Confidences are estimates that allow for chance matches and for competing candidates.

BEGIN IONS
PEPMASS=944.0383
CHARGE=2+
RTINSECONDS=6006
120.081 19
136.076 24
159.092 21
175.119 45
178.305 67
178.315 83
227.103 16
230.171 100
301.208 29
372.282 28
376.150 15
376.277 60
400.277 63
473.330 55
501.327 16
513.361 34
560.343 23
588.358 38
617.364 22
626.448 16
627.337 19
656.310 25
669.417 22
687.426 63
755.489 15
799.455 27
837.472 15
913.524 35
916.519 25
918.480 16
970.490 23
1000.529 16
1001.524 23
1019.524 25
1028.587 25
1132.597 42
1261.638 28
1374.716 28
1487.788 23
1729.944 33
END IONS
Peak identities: 175.119 y1; 617.364 y5; 916.519 y8; 1132.597 y10; 1261.638 y11; 1374.716 y12; 1487.788 y13; 301.208 b1; 400.277 b2; 513.361 b3; 626.448 b4; 755.489 b5; 1028.587 b8; 372.282 a2; 230.171 tag ion
Rank 1: [TMT6plex]-AVILESEGIELITDR
ID confidence: high
Mods: a TMT 6/10/11-plex tag on the N-terminus
Molecular formula: C80[13C]4H144N19[15N]O28
Mass error: +3.0 ppm
Share of listed intensity explained: 40%
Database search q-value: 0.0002

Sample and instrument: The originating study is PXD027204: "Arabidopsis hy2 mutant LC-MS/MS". The biological material was derived from Arabidopsis thaliana. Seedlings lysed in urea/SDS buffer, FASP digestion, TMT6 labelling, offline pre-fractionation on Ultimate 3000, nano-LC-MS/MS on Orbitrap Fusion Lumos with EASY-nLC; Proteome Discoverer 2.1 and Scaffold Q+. Experimental condition: strain: Col-4; material: seedlings; genotype: wild type; medium: half-strength Murashige and Skoog, 1% sucrose, agar; fraction: 5. For digestion, trypsin was used. Acquired on Orbitrap Fusion Lumos with HCD.